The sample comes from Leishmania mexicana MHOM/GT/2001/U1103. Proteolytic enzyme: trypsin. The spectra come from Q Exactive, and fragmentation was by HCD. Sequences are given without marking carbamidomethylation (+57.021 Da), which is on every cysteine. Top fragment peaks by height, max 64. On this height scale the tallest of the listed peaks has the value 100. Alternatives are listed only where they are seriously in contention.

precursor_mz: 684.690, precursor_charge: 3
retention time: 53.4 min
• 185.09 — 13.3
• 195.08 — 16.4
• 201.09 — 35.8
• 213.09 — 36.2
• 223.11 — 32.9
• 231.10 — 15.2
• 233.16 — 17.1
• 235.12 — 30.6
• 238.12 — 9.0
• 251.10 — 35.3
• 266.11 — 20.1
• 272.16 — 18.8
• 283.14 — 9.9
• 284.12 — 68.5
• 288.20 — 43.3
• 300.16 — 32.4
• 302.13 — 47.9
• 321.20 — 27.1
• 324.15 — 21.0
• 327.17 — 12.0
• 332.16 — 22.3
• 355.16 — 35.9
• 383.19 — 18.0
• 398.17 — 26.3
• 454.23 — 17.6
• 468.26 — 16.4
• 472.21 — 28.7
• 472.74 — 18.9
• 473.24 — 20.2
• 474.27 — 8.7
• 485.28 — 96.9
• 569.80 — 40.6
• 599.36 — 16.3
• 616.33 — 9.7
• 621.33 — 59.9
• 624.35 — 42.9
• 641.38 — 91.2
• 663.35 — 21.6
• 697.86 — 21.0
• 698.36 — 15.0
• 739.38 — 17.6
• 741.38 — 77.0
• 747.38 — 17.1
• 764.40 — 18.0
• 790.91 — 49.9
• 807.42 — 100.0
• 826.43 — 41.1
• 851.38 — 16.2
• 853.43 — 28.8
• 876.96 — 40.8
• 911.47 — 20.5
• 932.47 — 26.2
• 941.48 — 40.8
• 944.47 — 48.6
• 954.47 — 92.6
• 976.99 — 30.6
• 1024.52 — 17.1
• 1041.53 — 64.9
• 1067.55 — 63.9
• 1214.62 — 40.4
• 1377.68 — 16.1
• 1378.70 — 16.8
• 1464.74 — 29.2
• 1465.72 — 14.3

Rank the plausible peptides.
VAETAVSYFITNDRPNVR
Estimated confidence: firm

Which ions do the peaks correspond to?
201.09 → int. AE
213.09 → int. ET-H2O
223.11 → int. SY-CO
231.10 → int. ET
251.10 → int. SY
272.16 → a3+
284.12 → int. AET-H2O
300.16 → b3+
302.13 → int. AET
321.20 → y5++
383.19 → b4-H2O+
398.17 → int. SYF
454.23 → b5-H2O+
468.26 → y4-NH3+
485.28 → y4+
616.33 → y10++
624.35 → y5-NH3+
641.38 → y5+
697.86 → y11++
739.38 → y6-NH3+
741.38 → y12++
790.91 → y13++
826.43 → y14++
853.43 → y7-NH3+
876.96 → y15++
932.47 → y16-H2O++
941.48 → y16++
954.47 → y8-NH3+
976.99 → y17++
1067.55 → y9-NH3+
1214.62 → y10-NH3+
1377.68 → y11-NH3+
1464.74 → y12-NH3+

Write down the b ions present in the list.
b3.

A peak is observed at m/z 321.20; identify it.
Peak at m/z 321.20, assigned y5++: the last 5 residues (RPNVR), charge 2+.